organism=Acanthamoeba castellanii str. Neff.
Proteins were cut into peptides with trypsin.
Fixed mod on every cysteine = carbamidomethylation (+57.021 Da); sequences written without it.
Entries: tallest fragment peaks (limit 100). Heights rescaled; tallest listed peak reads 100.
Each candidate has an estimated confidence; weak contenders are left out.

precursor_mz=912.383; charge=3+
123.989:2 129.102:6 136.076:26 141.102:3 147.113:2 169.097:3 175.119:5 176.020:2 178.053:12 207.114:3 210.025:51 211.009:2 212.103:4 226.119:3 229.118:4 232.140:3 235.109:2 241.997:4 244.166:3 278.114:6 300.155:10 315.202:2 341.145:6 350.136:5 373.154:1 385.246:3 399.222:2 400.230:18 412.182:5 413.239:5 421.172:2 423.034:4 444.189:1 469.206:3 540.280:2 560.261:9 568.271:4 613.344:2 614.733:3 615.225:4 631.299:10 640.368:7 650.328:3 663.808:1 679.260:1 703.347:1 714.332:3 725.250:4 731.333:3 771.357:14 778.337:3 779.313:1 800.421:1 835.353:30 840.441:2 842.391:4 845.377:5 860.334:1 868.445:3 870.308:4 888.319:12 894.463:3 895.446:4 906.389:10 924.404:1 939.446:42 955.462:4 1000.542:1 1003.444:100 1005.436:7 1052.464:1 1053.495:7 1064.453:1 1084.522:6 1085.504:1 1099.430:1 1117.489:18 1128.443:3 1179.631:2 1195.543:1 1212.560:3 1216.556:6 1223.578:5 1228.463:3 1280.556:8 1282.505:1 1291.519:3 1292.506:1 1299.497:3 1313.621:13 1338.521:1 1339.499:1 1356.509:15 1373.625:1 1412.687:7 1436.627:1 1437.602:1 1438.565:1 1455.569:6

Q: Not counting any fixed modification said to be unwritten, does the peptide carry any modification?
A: Yes; oxidation on M20.

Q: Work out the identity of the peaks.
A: 136.076: imm Y, 141.102: internal-PA-CO, 169.097: internal-PA, 175.119: y1, 207.114: a2, 212.103: internal-PN, 226.119: internal-PAG, 232.140: y2, 235.109: b2, 278.114: internal-YN, 341.145: internal-PNE, 350.136: b3, 373.154: internal-PAGM(ox), 400.230: y4, 412.182: internal-PNEA, 421.172: b4, 444.189: internal-PAGM(ox)A, 469.206: internal-PNEAG, 560.261: y5, 568.271: internal-PNEAGV, 631.299: y6, 714.332: y7-CH4SO, 725.250: b7, 771.357: y8-CH4SO, 778.337: y7, 835.353: y8, 842.391: y9-CH4SO, 870.308: b8-H2O, 888.319: b8, 906.389: y9, 924.404: y18²⁺, 939.446: y10-CH4SO, 1003.444: y10, 1053.495: y11-CH4SO, 1099.430: b10, 1117.489: y11, 1216.556: y12-CH4SO, 1228.463: b11, 1280.556: y12, 1299.497: b12, 1338.521: b13-H2O, 1339.499: b13-NH3, 1356.509: b13, 1436.627: y14, 1438.565: b14-NH3, 1455.569: b14

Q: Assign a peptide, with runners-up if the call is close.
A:
1. YADASGCYPNEAGVYNPAGM(ox)ACPAGR - 99%

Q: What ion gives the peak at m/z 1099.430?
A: The ion observed at m/z 1099.430 is b10. It represents the first 10 residues (YADASGCYPN), charge 1+.

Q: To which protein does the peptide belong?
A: Uncharacterized protein (ACA1_394280, L8H0E7), residues 195 to 220; it is shared, with other genes numbering 2.

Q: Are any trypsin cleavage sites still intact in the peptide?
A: No missed cleavages.

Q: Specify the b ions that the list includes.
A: b2, b3, b4, b7, b8, b10, b11, b12, b13 and b14.